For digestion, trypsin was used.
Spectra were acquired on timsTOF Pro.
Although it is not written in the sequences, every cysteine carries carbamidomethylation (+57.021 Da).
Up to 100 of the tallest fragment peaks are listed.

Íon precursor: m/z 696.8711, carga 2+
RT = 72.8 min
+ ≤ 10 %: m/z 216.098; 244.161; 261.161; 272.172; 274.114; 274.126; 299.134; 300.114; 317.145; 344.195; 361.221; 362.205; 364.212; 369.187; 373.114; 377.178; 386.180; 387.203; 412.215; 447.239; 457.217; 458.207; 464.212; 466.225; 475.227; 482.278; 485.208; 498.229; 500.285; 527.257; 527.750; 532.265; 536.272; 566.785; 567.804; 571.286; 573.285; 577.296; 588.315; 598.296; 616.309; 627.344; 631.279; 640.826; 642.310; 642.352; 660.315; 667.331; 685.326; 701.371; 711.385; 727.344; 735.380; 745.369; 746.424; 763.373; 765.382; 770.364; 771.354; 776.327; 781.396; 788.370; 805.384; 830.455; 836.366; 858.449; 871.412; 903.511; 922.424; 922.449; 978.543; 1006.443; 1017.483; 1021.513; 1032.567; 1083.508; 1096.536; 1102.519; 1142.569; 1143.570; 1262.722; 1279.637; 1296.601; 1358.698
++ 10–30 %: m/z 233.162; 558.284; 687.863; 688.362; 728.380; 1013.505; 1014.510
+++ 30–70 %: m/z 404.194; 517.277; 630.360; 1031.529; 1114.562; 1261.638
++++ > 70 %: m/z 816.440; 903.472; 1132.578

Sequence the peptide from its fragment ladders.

The precursor m/z of 696.8711 at charge 2+ translates to a neutral mass of 1391.728 Da.

Here is the y series, read from the C-terminus and starting from water plus a proton (19.018):
y2 244.161: +225.143 = perhaps K + P (order unknown)
y3 404.194: +160.033 = C(+57.02)
y4 517.277: +113.083 = L/I
y5 630.360: +113.083 = L/I
y6 816.440: +186.080 = W
y7 903.472: +87.032 = S
y8 1031.529: +128.057 = Q
y9 1132.578: +101.049 = T
y10 1279.637: +147.059 = F
Taking the last y ion from MH+ leaves 113.10 = L/I

b series from the N-terminal end, starting value H+ (1.007):
b2 261.161: +260.154 = perhaps F + L/I (order unknown)
b3 362.205: +101.044 = T
b5 577.296: +215.091 = perhaps N + T, or Q + S (order unknown)
b6 763.373: +186.077 = W

So far the sequence reads LFTQSWLLC(225.143 Da), with masses in place of the unread parts. Mass does not tell L from I, so L stands for either.

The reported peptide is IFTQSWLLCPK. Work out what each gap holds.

225.143 Da is PK, whose residues add up to 225.148.
Its calculated mass is 1391.727 Da, and the precursor gives 1391.728.

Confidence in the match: 0.99
Labelled peaks:
* 216.098 = internal-QS
* 233.162 = a2
* 244.161 = y2
* 261.161 = b2
* 299.134 = internal-TQS-H2O
* 317.145 = internal-TQS
* 344.195 = b3-H2O
* 362.205 = b3
* 369.187 = internal-SWL-H2O
* 377.178 = internal-FTQ
* 387.203 = internal-SWL
* 404.194 = y3
* 464.212 = internal-FTQS
* 500.285 = internal-SWLL
* 517.277 = y4
* 558.284 = y9-NH3²⁺
* 566.785 = y9²⁺
* 573.285 = internal-WLLC
* 577.296 = b5
* 630.360 = y5
* 687.863 = precursor-H2O²⁺
* 688.362 = precursor-H2O²⁺ iso1
* 735.380 = a6
* 745.369 = b6-H2O
* 763.373 = b6
* 816.440 = y6
* 858.449 = b7-H2O
* 903.472 = y7
* 1014.510 = y8-NH3
* 1031.529 = y8
* 1114.562 = y9-H2O
* 1132.578 = y9
* 1261.638 = y10-H2O
* 1279.637 = y10